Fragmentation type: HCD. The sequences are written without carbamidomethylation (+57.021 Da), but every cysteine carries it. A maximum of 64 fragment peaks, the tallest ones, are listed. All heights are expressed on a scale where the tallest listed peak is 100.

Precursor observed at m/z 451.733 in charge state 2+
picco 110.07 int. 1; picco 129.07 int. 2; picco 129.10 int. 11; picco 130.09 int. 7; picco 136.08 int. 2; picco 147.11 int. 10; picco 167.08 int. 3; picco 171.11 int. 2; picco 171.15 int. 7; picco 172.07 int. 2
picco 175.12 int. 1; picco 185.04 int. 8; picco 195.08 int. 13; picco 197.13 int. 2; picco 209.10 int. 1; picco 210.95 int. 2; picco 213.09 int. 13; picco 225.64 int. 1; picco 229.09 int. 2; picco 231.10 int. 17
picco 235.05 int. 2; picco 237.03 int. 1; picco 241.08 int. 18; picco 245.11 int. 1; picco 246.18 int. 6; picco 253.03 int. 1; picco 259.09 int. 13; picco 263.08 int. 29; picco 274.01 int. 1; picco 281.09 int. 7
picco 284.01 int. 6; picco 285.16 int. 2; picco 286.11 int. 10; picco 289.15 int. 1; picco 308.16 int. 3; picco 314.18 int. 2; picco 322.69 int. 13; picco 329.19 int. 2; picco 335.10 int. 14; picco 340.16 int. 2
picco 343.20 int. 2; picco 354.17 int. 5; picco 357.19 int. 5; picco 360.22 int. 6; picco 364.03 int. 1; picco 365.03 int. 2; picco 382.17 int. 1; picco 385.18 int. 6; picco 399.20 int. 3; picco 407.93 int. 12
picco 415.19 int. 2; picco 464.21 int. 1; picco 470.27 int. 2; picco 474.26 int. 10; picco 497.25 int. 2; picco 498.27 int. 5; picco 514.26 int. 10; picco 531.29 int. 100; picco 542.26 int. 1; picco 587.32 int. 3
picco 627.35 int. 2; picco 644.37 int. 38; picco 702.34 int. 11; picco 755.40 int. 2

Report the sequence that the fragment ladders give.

Precursor neutral mass is 901.451 Da (m/z 451.733, charge state 2+).

y ladder, read from the C-terminal end, beginning with water plus a proton (19.018):
y1 147.11: +128.09 = K
y2 246.18: +99.07 = V
y3 360.22: +114.04 = N
y4 474.26: +114.04 = N
y5 531.29: +57.03 = G
y6 644.37: +113.08 = L/I
Subtracting the last y ion from MH+: 258.09 = perhaps E + E

So far the sequence reads {258.09}LGNNVK, with masses in place of the unread parts. Mass does not tell L from I, so L stands for either.

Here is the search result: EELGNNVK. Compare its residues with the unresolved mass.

258.09 Da is EE, whose residues add up to 258.085.
The peptide's calculated mass is 901.451 Da.

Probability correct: 0.99
What each peak is: 147.11 [y1] | 246.18 [y2] | 360.22 [y3] | 474.26 [y4] | 531.29 [y5] | 644.37 [y6] | 322.69 [y6++] | 259.09 [b2] | 129.10 [y1-H2O] | 130.09 [y1-NH3] | 343.20 [y3-NH3] | 514.26 [y5-NH3] | 627.35 [y6-NH3] | 314.18 [y6-NH3++] | 755.40 [y7-H2O] | 241.08 [b2-H2O] | 354.17 [b3-H2O] | 231.10 [a2] | 171.11 [int LG] | 172.07 [int GN] | 229.09 [int NN] | 285.16 [int LGN] | 286.11 [int GNN] | 385.18 [int GNNV] | 399.20 [int LGNN]